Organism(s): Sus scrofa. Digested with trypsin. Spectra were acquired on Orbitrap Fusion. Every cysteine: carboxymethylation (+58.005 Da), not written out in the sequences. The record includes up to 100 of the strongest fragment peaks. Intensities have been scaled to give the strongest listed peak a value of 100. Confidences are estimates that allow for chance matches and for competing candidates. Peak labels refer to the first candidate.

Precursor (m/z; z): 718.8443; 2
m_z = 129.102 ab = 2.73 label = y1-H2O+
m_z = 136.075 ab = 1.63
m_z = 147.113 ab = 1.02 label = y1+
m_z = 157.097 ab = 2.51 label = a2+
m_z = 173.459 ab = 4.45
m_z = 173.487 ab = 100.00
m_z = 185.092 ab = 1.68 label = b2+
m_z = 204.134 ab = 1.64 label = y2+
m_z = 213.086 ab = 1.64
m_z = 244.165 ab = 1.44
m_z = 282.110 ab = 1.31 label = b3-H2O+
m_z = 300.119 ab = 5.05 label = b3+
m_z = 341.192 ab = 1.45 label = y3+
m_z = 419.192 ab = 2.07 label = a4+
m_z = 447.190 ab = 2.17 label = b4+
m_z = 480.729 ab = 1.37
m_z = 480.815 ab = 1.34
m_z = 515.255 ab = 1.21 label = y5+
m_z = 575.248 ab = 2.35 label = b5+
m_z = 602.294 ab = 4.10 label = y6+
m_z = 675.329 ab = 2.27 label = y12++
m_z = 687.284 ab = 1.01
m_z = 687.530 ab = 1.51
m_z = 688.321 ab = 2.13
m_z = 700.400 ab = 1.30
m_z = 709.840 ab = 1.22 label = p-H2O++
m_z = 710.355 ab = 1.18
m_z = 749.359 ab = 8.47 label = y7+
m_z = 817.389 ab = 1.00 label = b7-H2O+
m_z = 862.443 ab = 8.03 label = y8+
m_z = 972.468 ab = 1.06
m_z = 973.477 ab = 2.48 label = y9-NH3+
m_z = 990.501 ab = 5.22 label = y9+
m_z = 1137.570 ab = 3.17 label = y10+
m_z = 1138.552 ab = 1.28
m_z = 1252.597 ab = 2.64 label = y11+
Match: SPDFQLFSSSHGK (0.99)
Mods: none
Formula: C64H93N17O21
Mass error: +0.6 ppm
Explained intensity: 34%
Measured neutral mass: 1435.674 Da